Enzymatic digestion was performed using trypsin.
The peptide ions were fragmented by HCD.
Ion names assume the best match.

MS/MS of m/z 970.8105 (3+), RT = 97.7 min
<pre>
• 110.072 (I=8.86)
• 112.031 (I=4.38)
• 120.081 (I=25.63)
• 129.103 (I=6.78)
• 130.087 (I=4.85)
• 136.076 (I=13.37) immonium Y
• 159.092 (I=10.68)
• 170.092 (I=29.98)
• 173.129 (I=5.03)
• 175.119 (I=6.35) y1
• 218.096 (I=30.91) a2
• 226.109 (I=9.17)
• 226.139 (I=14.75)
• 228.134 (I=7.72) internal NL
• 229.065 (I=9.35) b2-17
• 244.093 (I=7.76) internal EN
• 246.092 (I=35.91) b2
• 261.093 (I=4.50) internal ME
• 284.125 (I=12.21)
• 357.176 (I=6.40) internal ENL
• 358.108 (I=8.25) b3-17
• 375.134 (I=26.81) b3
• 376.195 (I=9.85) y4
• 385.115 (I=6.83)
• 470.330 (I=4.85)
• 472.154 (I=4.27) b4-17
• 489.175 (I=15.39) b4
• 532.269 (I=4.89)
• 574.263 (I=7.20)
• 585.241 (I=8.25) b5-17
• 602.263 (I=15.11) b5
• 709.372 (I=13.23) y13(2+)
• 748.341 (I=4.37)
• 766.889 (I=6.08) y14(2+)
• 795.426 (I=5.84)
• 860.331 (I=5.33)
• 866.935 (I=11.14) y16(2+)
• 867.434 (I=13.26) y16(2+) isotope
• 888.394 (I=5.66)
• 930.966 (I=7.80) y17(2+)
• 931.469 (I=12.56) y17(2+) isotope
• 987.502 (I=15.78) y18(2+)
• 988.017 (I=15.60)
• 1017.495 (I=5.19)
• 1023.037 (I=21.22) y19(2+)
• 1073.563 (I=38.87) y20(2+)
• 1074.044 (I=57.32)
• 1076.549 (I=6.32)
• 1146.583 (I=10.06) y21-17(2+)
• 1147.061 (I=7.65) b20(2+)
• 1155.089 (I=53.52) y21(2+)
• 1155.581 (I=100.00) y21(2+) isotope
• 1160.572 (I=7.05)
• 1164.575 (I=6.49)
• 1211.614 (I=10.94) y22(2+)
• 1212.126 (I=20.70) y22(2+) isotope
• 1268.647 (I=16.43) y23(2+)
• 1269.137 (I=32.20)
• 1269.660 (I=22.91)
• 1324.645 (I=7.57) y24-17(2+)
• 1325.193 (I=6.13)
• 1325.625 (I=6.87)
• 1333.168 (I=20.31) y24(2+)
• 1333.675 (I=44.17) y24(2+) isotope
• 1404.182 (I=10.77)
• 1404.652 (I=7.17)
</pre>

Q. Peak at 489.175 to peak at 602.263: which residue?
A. The spacing of 113.088 matches leucine or isoleucine (L/I), whose residue mass is 113.084.

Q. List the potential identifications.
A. NMENLYTALQSIDRGEIVNMLEGSGR, 0.99

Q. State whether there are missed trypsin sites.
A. Number missed: 1, directly after R14.